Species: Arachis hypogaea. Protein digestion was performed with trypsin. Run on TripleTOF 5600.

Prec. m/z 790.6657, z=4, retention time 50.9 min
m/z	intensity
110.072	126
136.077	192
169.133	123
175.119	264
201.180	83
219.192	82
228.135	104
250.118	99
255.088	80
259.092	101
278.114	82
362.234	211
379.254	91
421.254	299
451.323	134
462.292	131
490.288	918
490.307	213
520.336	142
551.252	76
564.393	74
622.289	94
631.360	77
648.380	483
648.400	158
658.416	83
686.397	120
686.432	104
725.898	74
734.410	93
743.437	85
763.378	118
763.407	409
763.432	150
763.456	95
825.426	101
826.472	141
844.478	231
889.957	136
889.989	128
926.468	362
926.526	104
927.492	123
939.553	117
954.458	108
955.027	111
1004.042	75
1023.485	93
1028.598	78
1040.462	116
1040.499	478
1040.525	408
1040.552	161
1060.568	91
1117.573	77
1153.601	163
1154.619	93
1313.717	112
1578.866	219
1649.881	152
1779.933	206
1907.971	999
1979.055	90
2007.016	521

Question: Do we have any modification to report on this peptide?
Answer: Yes: an iTRAQ 8-plex tag on the N-terminus.

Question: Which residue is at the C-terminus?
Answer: Arginine, R.

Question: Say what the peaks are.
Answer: 175.119 y1 +R; 421.254 y3 +FV; 648.380 y5 +QV; 763.407 y6 +D; 926.468 y7 +Y; 1040.525 y8 +N; 1153.601 y9 +L; 825.426 y22^3; 362.234 b1 +[+304.2054]-G; 490.288 b2 +Q; 743.437 b5 +PVG; 844.478 b6 +T; 1028.598 b8 +IA; 1313.717 b11 +AVD; 725.898 b12^2 +H; 1578.866 b13 +Q; 1649.881 b14 +A; 889.957 b15^2 +E; 1907.971 b16 +E; 2007.016 b17 +V; 1004.042 b17^2; 1060.568 b18^2 +L; 1117.573 b19^2 +N; 631.360 y5-NH3; 1023.485 y8-NH3; 826.472 b6-H2O; 939.553 b7-H2O; 462.292 a2; 1979.055 a17; 228.135 int LN; 250.118 int NY-CO; 259.092 int EE; 278.114 int NY; 110.072 H immonium; 136.077 Y immonium

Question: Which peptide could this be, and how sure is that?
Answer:
#1 [+304.2054]-GQPVGTIAAVDHQAEEVLNYDQVFVR	99%

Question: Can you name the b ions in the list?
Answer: b1, b2, b5, b6, b8, b11, b12, b13, b14, b15, b16, b17, b18 and b19.

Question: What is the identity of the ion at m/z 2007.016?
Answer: m/z 2007.016: b17, the first 17 residues (GQPVGTIAAVDHQAEEV), charge 1+.

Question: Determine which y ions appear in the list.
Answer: y1, y3, y5, y6, y7, y8, y9 and y22.